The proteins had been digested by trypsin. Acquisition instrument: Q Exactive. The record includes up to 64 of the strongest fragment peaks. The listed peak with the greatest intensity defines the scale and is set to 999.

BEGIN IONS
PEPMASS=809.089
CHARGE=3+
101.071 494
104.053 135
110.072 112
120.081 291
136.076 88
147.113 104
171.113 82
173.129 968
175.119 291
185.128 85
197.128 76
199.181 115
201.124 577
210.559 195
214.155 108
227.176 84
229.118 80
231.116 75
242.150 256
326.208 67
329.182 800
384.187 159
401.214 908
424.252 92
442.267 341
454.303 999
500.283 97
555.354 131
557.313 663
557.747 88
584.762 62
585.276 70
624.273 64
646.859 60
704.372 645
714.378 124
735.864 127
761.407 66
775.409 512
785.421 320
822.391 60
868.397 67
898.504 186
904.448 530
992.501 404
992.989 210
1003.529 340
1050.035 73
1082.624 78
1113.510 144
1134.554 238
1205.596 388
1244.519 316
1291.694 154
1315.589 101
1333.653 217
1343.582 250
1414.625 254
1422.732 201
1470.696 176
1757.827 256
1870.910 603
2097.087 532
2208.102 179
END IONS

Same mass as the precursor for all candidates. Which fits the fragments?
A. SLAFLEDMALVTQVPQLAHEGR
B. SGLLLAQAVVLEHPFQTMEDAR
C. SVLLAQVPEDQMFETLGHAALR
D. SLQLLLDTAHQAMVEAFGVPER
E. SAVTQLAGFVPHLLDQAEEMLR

D, SLQLLLDTAHQAMVEAFGVPER.

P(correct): 99%
Fragment ions:
101.071 immonium Q
104.053 immonium M
110.072 immonium H
120.081 immonium F
173.129 a2
175.119 y1
197.128 internal VP
199.181 internal LL-CO
201.124 b2
214.155 internal LQ-CO
227.176 internal LL
229.118 internal LD
231.116 internal MV
242.150 internal LQ
329.182 b3
384.187 y3-NH3
401.214 y3
424.252 b4-H2O
442.267 b4
500.283 y4
555.354 b5
557.313 y5
704.372 y6
735.864 y13++
761.407 b14++
775.409 y7
904.448 y8
992.501 y18++
1003.529 y9
1134.554 y10
1205.596 y11
1291.694 b12
1333.653 y12
1422.732 b13
1470.696 y13
1757.827 y16
1870.910 y17
2097.087 y19
2208.102 y20-NH3